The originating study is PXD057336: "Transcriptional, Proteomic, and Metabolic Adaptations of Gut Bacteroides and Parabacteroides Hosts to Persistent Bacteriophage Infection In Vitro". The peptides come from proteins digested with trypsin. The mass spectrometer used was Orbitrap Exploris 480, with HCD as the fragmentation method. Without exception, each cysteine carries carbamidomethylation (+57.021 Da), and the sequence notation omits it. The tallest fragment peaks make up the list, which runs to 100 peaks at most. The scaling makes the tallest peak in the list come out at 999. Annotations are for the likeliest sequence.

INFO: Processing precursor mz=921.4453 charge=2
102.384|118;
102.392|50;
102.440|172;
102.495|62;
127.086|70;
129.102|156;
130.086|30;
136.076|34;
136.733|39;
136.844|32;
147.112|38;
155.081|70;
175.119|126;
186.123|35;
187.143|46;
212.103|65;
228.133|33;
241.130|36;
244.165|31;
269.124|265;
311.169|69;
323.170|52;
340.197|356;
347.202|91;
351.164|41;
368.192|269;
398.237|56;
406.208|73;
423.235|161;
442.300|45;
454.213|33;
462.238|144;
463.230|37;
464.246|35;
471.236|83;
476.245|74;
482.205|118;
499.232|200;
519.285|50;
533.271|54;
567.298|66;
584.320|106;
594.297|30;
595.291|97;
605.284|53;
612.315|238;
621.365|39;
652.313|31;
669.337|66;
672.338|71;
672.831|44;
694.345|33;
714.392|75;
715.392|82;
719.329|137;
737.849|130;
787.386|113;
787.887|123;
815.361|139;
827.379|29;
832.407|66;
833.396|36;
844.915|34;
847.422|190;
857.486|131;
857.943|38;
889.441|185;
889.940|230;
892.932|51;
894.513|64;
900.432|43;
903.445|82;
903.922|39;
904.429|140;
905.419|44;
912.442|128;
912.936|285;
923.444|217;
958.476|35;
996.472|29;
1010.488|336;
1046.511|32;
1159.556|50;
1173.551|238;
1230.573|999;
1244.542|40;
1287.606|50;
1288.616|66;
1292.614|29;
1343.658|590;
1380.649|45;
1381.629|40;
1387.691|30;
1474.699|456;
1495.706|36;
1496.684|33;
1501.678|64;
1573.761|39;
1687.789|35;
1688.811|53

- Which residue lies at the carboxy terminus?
  The residue is arginine (R).

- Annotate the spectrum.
  y1 at 175.119, y3 at 347.202, y4 at 476.245, y5 at 605.284, y6 at 719.329, y7 at 847.422, y8 at 1010.488, y9 at 1173.551, y10 at 1230.573, y11 at 1343.658, y11++ at 672.338, y12 at 1474.699, y12++ at 737.849, y13 at 1573.761, y13++ at 787.386, y15++ at 892.932, b2 at 155.081, b3 at 269.124, b4 at 368.192, b5 at 499.232, b6 at 612.315, b7 at 669.337, b8 at 832.407, b4-NH3 at 351.164, b5-NH3 at 482.205, b6-NH3 at 595.291, b7-NH3 at 652.313, a2 at 127.086, a3 at 241.130, a4 at 340.197, a5 at 471.236, a6 at 584.320, parent-H2O++ at 912.442, parent-NH3++ at 912.936, internal-PN at 212.103, internal-PNV at 311.169, internal-YKN at 406.208, imm Y at 136.076, y13++ M+1 at 787.887

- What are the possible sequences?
  GPNVMLGYYKNEEATR
How sure: 99%

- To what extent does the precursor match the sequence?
  The m/z calculates to 921.4462, so the error is -0.9 ppm.